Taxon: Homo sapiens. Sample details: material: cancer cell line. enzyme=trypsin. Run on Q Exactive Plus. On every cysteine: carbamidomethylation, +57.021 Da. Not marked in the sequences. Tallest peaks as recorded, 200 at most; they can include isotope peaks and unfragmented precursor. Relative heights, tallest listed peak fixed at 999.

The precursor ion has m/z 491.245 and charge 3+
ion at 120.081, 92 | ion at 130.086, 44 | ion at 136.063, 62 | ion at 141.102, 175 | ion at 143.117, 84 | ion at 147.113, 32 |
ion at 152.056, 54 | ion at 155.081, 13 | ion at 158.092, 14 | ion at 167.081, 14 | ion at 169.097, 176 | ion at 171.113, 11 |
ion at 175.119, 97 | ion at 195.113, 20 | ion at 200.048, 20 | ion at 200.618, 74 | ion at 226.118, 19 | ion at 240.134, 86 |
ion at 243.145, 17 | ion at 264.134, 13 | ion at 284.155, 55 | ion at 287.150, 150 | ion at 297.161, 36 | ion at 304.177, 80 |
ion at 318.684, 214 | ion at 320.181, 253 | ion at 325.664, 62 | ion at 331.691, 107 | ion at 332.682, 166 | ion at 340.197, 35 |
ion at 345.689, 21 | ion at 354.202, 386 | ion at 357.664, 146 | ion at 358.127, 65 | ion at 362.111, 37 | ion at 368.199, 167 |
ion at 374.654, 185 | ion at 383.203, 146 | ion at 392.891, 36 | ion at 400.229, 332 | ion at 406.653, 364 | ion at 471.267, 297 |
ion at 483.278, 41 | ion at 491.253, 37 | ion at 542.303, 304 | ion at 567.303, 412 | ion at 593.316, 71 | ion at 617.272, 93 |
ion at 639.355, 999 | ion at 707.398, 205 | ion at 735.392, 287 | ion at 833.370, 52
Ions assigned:
y7: 639.355
b5-H3PO4: 567.303
y4: 400.229
y6: 542.303
y5: 471.267
b7-H3PO4: 735.392
y7(2+): 320.181
int PA: 169.097
int PA-CO: 141.102
b7-H3PO4(2+): 368.199
b6-H3PO4(2+): 332.682
b2-NH3: 287.150
y4-NH3: 383.203
y1: 175.119
immonium F: 120.081
int APA: 240.134
b2: 304.177
y4(2+): 200.618
b5-H3PO4(2+): 284.155
b7: 833.370
int PPS[Phospho]: 362.111
int PP: 195.113
int APG: 226.118
y1-NH3: 158.092
int PG: 155.081
Putative peptide: FRPPS[Phospho]PAPAAPGAR
Confidence: 0.99
Elemental formula: C63H99N20O19P | Share of listed intensity explained: 65% | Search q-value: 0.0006 | Source protein: Threonylcarbamoyl-AMP synthase (YRDC, Q86U90) | Cleavage: one end was not made by the enzyme